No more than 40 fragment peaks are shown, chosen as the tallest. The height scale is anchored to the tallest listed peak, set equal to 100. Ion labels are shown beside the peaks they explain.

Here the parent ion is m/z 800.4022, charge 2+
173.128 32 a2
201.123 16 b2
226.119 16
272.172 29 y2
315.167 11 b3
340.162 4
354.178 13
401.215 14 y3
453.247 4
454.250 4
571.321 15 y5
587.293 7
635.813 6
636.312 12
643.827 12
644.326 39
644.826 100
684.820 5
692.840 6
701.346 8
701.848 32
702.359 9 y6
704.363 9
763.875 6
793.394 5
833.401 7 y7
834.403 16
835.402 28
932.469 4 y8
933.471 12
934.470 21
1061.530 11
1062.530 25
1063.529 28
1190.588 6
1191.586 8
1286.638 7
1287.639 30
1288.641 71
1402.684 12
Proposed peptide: SINPQQVMMGIEPR
Est. probability: 99%
Mods: none
Precursor error: -0.6 ppm
Explained intensity: 20%
Bonds covered: 8 of 13
Precursor neutral mass: 1598.790 Da
Order taken from the database: S1-I2, P4-Q6, G10-I11, P13-R14

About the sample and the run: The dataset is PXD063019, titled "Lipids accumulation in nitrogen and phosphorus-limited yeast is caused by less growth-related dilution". Species listed for the study: Yarrowia lipolytica and Rhodotorula toruloides. Sample conditions: strain: IFO0880; material: cells; method: label-free data-dependent acquisition, Orbitrap Fusion Lumos. Digestion was done with trypsin. The spectra were recorded with HCD fragmentation.